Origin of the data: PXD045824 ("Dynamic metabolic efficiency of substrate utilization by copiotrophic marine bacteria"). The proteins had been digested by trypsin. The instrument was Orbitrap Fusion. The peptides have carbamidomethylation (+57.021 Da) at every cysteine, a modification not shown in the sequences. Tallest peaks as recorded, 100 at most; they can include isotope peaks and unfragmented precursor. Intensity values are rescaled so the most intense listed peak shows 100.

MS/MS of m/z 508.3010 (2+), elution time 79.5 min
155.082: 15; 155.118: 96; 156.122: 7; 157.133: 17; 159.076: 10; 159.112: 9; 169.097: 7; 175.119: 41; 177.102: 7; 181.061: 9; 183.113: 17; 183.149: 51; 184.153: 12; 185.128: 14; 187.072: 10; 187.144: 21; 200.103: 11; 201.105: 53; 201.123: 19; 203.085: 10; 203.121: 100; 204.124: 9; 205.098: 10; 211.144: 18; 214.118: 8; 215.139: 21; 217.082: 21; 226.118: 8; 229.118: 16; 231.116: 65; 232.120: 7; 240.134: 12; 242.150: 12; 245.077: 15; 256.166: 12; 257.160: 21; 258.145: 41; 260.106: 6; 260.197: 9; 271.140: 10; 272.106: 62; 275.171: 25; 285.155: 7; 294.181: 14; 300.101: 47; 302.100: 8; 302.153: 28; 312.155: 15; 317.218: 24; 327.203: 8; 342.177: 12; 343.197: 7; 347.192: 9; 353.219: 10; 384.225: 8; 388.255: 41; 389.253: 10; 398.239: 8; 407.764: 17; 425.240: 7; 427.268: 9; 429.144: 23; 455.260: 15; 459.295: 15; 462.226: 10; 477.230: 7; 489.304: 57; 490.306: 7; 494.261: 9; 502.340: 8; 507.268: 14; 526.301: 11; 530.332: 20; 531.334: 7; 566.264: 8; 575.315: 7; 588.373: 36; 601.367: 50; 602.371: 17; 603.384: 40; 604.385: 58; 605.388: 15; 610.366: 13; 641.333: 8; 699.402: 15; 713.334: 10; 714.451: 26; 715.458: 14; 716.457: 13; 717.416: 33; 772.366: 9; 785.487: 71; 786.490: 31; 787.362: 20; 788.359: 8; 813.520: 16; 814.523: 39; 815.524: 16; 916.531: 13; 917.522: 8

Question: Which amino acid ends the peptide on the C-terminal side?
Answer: Lysine, i.e. K.

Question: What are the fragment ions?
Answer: 260.197 = y2, 317.218 = y3, 388.255 = y4, 459.295 = y5, 530.332 = y6, 601.367 = y7, 714.451 = y8, 785.487 = y9, 916.531 = y10, 231.116 = b2, 302.153 = b3, 203.121 = a2, 214.118 = int(AAA), 242.150 = int(AGI), 256.166 = int(ALA), 271.140 = int(AAAG), 285.155 = int(AAAA), 327.203 = int(ALAA), 204.124 = a2+i, 232.120 = b2+i, 531.334 = y6+i, 602.371 = y7+i, 715.458 = y8+i, 716.457 = y8+2i, 786.490 = y9+i

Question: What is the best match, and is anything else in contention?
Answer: VMALAAAAGIK
Confidence: 99%
Probable co-eluting peptide: GAAPITLTLR (2+), giving 175.119 = y1, 200.103 = b3, 389.253 = y3, 603.384 = y5, 813.520 = y7